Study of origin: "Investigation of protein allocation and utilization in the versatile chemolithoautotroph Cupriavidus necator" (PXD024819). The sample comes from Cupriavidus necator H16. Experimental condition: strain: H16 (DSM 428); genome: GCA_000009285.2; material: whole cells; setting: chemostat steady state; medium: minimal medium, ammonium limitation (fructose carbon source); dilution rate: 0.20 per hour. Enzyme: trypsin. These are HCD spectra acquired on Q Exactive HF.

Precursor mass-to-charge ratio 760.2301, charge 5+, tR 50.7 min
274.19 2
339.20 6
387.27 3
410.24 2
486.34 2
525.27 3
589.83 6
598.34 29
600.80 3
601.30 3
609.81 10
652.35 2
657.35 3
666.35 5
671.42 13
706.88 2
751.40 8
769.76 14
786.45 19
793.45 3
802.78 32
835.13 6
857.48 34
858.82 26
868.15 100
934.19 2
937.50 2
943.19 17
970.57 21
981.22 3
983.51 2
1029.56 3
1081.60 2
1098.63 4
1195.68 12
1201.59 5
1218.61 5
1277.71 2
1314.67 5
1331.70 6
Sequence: RIVLASRPEGAVTPANFRLEEVPVPQIADGQVLVR
Conf.: probable
PTMs: none | Formula: C169H282N50O49 | Calculated monoisotopic mass: 3796.1112 Da | Precursor mass error: +0.8 ppm | Bonds covered: 12 of 34 | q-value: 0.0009 | Source protein: NADP-dependent oxidoreductase (H16_A1533, Q0KBF6) | Neutral mass: 3796.114 Da
Annotation: 274.19 (y2), 339.20 (int PQI), 387.27 (y3), 410.24 (int PQIA), 486.34 (y4), 525.27 (int PQIAD), 589.83 (y11-NH3(2+)), 598.34 (y11(2+)), 671.42 (y6), 769.76 (b21(3+)), 786.45 (y7), 802.78 (b22(3+)), 835.13 (b23(3+)), 857.48 (y8), 868.15 (b24(3+)), 943.19 (b26(3+)), 970.57 (y9), 1081.60 (y10-NH3), 1098.63 (y10), 1195.68 (y11), 1277.71 (y12-NH3)